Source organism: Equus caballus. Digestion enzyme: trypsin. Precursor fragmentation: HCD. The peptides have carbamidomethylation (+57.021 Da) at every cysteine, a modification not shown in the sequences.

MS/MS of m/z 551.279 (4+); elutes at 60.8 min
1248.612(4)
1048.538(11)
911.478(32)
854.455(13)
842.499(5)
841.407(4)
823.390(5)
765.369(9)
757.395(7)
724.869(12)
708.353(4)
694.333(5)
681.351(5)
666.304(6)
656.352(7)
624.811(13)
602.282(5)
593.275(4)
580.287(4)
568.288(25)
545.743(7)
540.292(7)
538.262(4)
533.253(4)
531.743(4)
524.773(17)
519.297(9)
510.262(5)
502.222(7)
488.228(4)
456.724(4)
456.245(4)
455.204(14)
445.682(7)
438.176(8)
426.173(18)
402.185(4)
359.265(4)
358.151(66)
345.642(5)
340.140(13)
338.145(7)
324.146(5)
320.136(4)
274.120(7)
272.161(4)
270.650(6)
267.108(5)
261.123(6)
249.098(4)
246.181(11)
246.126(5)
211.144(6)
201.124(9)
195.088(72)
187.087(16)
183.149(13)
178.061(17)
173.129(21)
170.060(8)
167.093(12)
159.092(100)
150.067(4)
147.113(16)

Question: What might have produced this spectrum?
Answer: GHYPIWSIAEHGPTHCLVK (0.99)

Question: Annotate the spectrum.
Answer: 147.113 is y1; 159.092 is immonium W; 167.093 is a2; 173.129 is internal SI-CO; 183.149 is internal PI-CO; 195.088 is b2; 201.124 is internal SI; 211.144 is internal PI; 246.181 is y2; 249.098 is internal EH-H2O; 261.123 is internal YP; 267.108 is internal EH; 272.161 is internal SIA; 274.120 is internal WS; 320.136 is internal AEH-H2O; 338.145 is internal AEH; 340.140 is b3-H2O; 358.151 is b3; 359.265 is y3; 455.204 is b4; 456.245 is y8++; 519.297 is y4; 524.773 is y9++; 540.292 is a5; 568.288 is b5; 580.287 is y10-H2O++; 624.811 is y11++; 656.352 is y5; 681.351 is y12++; 708.353 is internal PTHCLV; 724.869 is y13++; 823.390 is b7-H2O; 841.407 is b7; 854.455 is y7; 911.478 is y8; 1048.538 is y9; 1248.612 is y11